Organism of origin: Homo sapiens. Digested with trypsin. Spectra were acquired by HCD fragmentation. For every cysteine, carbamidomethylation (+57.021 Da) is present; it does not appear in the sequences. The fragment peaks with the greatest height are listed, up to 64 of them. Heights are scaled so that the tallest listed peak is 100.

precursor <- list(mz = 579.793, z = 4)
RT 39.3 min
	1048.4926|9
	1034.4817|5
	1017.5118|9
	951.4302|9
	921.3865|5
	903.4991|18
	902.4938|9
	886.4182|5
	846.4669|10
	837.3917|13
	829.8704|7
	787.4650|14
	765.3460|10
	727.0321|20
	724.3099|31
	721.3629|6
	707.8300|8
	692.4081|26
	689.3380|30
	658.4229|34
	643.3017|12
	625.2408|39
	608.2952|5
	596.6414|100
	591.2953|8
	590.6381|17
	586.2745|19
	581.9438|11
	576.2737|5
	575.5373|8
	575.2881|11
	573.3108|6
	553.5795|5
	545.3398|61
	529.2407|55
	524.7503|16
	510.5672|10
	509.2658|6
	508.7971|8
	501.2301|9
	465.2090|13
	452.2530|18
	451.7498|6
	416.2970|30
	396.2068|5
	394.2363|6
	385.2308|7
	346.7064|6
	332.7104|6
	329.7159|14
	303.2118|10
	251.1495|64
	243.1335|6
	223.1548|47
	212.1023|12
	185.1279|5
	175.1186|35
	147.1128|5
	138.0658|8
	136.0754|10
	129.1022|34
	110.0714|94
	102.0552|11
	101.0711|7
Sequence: HLYDERDLEKDDELELKR
How sure: 99%
Other contenders: -
Modifications: none
Molecular formula: C99H158N28O36
Monoisotopic mass: 2315.1394 Da
Intensity explained: 68%
Bonds covered: 13 of 17
Taxon: Homo sapiens
Precursor neutral mass: 2315.143 Da
Order not shown by the fragments: Y3-D4, E5-D7, L8-E9
Marked peaks: 102.06 E immonium | 110.07 H immonium | 136.08 Y immonium | 175.12 y1 | 223.15 a2 | 243.13 LE internal | 251.15 b2 | 303.21 y2 | 329.72 y5²⁺ | 385.23 y6-H2O²⁺ | 394.24 y6²⁺ | 396.21 b3-H2O | 416.30 y3 | 451.75 y7²⁺ | 465.21 b7²⁺ | 509.27 y8²⁺ | 510.57 b12³⁺ | 529.24 b4 | 545.34 y4 | 553.58 b13³⁺ | 573.31 y9²⁺ | 575.29 precursor-H2O⁴⁺ | 575.54 precursor-NH3⁴⁺ | 586.27 b9²⁺ | 596.64 y14³⁺ | 658.42 y5 | 689.34 y16³⁺ | 707.83 b11²⁺ | 727.03 y17³⁺ | 765.35 b12²⁺ | 787.47 y6 | 829.87 b13²⁺ | 902.49 y7 | 1017.51 y8